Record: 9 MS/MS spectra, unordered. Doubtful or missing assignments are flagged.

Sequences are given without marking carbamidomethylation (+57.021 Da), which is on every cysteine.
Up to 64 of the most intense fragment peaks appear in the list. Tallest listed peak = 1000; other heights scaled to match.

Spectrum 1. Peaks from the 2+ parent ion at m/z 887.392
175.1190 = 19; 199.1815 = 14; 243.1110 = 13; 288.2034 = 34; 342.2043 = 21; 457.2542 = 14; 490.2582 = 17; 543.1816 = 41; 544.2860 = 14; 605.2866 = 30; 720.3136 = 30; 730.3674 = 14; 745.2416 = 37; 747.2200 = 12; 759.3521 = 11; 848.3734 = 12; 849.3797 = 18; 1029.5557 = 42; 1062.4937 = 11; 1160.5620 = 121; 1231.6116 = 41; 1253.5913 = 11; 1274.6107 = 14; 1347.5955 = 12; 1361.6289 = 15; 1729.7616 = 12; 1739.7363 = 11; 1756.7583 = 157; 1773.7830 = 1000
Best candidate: NQYDSDVTVWSPQGR + a sodium ion in place of a proton (+21.982 Da) (site open), tentative, 40%
Measured neutral mass: 1772.769 Da
Fragment assignments: y1 at 175.1190 | y4 at 457.2542 | y5 at 544.2860 | y6 at 730.3674 | y9 at 1029.5557 | y11 at 1231.6116 | b2 at 243.1110 | b4 at 543.1816 | b6 at 745.2416 | p at 1773.7830

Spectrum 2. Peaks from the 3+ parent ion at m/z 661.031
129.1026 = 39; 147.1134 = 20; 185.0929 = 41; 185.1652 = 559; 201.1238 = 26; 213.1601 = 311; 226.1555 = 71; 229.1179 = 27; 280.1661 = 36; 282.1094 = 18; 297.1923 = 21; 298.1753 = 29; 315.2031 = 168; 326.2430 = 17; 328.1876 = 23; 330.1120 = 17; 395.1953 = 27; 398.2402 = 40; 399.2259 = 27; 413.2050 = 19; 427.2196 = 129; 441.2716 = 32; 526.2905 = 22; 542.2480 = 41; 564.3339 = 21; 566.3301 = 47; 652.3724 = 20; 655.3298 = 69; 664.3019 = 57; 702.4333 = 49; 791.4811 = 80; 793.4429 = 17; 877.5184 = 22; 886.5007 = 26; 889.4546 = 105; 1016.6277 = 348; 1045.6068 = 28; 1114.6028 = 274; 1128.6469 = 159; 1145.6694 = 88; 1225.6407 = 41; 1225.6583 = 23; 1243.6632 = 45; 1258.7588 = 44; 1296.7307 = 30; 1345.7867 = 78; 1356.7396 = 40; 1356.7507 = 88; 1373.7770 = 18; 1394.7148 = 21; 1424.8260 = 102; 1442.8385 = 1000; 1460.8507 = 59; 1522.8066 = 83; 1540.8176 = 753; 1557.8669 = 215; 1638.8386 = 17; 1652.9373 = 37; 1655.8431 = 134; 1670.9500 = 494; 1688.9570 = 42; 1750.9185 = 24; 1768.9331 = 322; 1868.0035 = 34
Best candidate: LVLDPSLEPKPKPAT[+79.9663]PAK, fairly confident, 95%
Modifications: phosphorylation on T15
Chemical formula: C88H150N21O28P
Measured neutral mass: 1980.071 Da
Fragment assignments: y1 at 147.1134 | y3 at 315.2031 | y6 at 664.3019 | y8 at 889.4546 | y10 at 1114.6028 | y12 at 1356.7396 | y14 at 1540.8176 | y15 at 1655.8431 | y16 at 1768.9331 | y17 at 1868.0035 | b2 at 213.1601 | b3 at 326.2430 | b4 at 441.2716 | y1-18 at 129.1026 | y2-17 at 201.1238 | y3-18 at 297.1923 | y3-17 at 298.1753 | y4-98 at 398.2402 | y6-98 at 566.3301 | y8-98 at 791.4811 | y10-98 at 1016.6277 | y11-98 at 1145.6694 | y11-18 at 1225.6407 | y12-98 at 1258.7588 | y13-98 at 1345.7867 | y14-98 at 1442.8385 | y14-18 at 1522.8066 | y15-98 at 1557.8669 | y16-98 at 1670.9500 | y16-18 at 1750.9185 | a2 at 185.1652 | internal PS at 185.0929 | internal PK at 226.1555 | internal LD at 229.1179 | internal VLD at 328.1876 | internal LDPS at 413.2050 | internal PSLE at 427.2196 | internal PSLEPK at 652.3724

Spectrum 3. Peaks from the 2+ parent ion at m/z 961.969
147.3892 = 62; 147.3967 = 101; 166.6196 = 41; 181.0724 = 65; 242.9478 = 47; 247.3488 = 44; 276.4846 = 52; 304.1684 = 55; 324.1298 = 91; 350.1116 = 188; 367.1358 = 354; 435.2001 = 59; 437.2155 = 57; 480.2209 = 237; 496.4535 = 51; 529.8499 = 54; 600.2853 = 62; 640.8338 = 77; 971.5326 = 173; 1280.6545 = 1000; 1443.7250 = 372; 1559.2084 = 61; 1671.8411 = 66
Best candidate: [+43.0058]-HADIYPPDAQLQDIQR, tentative, 40%
Measured neutral mass: 1921.923 Da
Fragment assignments: y8 at 971.5326 | y11 at 1280.6545 | y11^2 at 640.8338 | y12 at 1443.7250 | y14 at 1671.8411 | b1 at 181.0724 | b3 at 367.1358 | b4 at 480.2209

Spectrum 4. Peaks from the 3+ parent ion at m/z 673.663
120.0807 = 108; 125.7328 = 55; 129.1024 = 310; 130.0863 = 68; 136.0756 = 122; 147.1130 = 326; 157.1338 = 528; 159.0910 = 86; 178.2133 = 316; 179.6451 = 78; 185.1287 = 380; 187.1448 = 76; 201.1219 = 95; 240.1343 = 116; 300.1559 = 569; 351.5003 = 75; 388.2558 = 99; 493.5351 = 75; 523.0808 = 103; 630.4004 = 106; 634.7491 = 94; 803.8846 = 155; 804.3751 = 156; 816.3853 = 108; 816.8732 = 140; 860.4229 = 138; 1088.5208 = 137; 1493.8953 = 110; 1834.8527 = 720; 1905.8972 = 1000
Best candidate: LADLEEFISGPNHADIQK with a sodium ion in place of a proton (+21.982 Da); the site is not settled, tentative, 40%
Measured neutral mass: 2017.967 Da
Fragment assignments: y1 at 147.1130 | y3 at 388.2558 | y10 at 1088.5208 | y14^2 at 803.8846 | y15^2 at 860.4229 | y16 at 1834.8527 | y17 at 1905.8972 | b2 at 185.1287 | b3 at 300.1559 | y1-18 at 129.1024 | y1-17 at 130.0863 | a2 at 157.1338 | internal IS at 201.1219 | Imm-F at 120.0807

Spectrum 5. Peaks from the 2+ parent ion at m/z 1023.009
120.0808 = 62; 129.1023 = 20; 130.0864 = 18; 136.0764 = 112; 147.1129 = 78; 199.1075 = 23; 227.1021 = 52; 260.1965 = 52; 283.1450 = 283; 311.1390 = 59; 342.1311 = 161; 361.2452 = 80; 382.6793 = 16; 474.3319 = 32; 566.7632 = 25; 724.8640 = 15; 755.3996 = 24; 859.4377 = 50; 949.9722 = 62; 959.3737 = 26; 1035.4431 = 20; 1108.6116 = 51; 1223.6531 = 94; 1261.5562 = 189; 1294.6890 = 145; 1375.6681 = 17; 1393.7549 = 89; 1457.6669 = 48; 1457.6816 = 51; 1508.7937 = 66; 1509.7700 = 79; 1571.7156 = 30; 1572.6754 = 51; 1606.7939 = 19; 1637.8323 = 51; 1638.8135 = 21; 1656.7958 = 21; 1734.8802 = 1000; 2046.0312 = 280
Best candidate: FYPEDVADELIQEITLK plus a sodium ion in place of a proton (+21.982 Da), site not determined, fairly confident, 90%
Measured neutral mass: 2044.003 Da
Fragment assignments: y1 at 147.1129 | y2 at 260.1965 | y3 at 361.2452 | y4 at 474.3319 | y9 at 1108.6116 | y10 at 1223.6531 | y11 at 1294.6890 | y12 at 1393.7549 | y13 at 1508.7937 | y14 at 1637.8323 | y15 at 1734.8802 | b2 at 311.1390 | y1-18 at 129.1023 | y1-17 at 130.0864 | y15-17^2 at 859.4377 | a2 at 283.1450 | internal PE-28 at 199.1075 | internal PE at 227.1021 | internal PED at 342.1311 | Imm-F at 120.0808 | Imm-Y at 136.0764

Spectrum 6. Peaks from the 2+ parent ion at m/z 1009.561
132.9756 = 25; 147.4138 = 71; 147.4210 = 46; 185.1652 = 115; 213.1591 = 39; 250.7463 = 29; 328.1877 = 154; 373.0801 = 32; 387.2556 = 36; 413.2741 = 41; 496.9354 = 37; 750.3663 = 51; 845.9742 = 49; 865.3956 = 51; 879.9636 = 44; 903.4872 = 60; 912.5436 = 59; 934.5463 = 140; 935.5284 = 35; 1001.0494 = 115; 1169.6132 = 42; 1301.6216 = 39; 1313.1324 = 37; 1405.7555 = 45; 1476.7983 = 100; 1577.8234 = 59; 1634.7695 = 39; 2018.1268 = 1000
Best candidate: LVDLTADDLKPLTVNQIK plus a sodium ion in place of a proton (+21.982 Da), site not determined, fairly confident, 90%
Measured neutral mass: 2017.107 Da
Fragment assignments: y8 at 912.5436 | y12 at 1405.7555 | y13 at 1476.7983 | y14 at 1577.8234 | y15^2 at 845.9742 | y16^2 at 903.4872 | b2 at 213.1591 | b3 at 328.1877 | b7 at 750.3663 | b8 at 865.3956 | b16^2 at 879.9636 | a2 at 185.1652 | p-17^2 at 1001.0494

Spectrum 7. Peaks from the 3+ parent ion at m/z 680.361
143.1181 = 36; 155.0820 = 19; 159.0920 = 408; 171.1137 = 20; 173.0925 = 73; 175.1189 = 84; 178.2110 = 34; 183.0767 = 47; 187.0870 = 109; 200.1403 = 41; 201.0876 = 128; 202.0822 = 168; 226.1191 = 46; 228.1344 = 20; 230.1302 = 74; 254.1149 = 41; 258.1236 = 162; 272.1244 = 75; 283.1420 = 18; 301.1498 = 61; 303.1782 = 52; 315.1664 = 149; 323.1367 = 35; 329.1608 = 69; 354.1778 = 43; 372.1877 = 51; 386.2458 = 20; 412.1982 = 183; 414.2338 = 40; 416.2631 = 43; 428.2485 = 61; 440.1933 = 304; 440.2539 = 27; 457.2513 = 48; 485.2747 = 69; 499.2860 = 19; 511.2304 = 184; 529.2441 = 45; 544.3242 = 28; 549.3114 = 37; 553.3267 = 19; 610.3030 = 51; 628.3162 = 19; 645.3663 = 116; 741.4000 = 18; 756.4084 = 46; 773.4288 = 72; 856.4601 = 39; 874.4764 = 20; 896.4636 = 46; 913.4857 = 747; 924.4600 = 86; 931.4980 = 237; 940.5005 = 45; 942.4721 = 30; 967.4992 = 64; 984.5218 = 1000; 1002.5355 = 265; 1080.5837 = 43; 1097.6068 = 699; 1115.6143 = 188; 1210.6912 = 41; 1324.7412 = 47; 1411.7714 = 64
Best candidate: no confident match
Measured neutral mass: 2038.061 Da

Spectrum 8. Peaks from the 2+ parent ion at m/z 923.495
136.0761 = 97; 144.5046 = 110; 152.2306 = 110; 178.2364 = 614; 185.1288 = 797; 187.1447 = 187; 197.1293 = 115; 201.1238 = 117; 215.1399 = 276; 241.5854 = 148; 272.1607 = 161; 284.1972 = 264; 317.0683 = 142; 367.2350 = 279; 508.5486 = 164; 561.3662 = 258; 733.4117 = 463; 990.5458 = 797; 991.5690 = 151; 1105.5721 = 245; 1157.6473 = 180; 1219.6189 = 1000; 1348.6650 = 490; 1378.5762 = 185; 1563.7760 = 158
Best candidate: IAVTLENN[+0.9840]GSLGDTLTVK, fairly confident, 90%
Modifications: deamidation on N8
Chemical formula: C79H136N20O30
Measured neutral mass: 1844.975 Da
Fragment assignments: y5 at 561.3662 | y7 at 733.4117 | y10 at 990.5458 | y11 at 1105.5721 | y12 at 1219.6189 | y13 at 1348.6650 | b2 at 185.1288 | b3 at 284.1972 | b4-18 at 367.2350 | internal TL-28 at 187.1447 | internal TL-18 at 197.1293 | internal VT at 201.1238 | internal TL at 215.1399 | internal AVT at 272.1607

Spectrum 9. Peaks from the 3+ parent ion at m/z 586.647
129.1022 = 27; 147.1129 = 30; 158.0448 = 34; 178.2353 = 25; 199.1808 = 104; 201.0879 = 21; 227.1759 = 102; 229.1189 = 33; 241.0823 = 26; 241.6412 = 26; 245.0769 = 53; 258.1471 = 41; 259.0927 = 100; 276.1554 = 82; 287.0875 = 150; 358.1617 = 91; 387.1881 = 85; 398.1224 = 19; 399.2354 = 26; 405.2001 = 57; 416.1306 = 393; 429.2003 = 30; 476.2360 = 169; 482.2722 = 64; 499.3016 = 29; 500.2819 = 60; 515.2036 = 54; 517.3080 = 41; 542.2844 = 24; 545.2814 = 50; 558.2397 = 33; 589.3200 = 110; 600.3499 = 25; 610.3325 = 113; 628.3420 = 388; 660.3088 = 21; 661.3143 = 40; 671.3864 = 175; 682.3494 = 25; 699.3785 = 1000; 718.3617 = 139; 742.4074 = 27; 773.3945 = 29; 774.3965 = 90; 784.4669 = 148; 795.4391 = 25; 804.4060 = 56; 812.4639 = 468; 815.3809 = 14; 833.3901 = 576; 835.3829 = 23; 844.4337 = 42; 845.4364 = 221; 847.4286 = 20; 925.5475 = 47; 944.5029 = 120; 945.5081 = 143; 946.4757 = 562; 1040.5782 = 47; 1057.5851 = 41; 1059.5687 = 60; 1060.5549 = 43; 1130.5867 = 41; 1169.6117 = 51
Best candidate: RELTQALLDELAEEK, confident, 99%
Modifications: none
Chemical formula: C75H128N20O28
Measured neutral mass: 1756.919 Da
Fragment assignments: y1 at 147.1129 | y2 at 276.1554 | y3 at 405.2001 | y4 at 476.2360 | y5 at 589.3200 | y6 at 718.3617 | y7 at 833.3901 | y8 at 946.4757 | y10 at 1130.5867 | b3 at 399.2354 | b4 at 500.2819 | b5 at 628.3420 | b6 at 699.3785 | b7 at 812.4639 | b8 at 925.5475 | b9 at 1040.5782 | b10 at 1169.6117 | y1-18 at 129.1022 | y2-18 at 258.1471 | y3-18 at 387.1881 | y7-18 at 815.3809 | b4-18 at 482.2722 | b4-18^2 at 241.6412 | b5-18 at 610.3325 | b6-17 at 682.3494 | b7-17 at 795.4391 | a5 at 600.3499 | a6 at 671.3864 | a7 at 784.4669 | internal LL-28 at 199.1808 | internal AE at 201.0879 | internal LL at 227.1759 | internal LD at 229.1189 | internal EE-18 at 241.0823 | internal DE at 245.0769 | internal EE at 259.0927 | internal LDE at 358.1617 | internal DELA at 429.2003

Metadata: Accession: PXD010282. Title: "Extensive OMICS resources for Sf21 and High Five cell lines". The study covers Spodoptera frugiperda and Trichoplusia ni. Digest: trypsin. Fragment m/z values are singly charged equivalents where a charge could be assigned, and as recorded otherwise.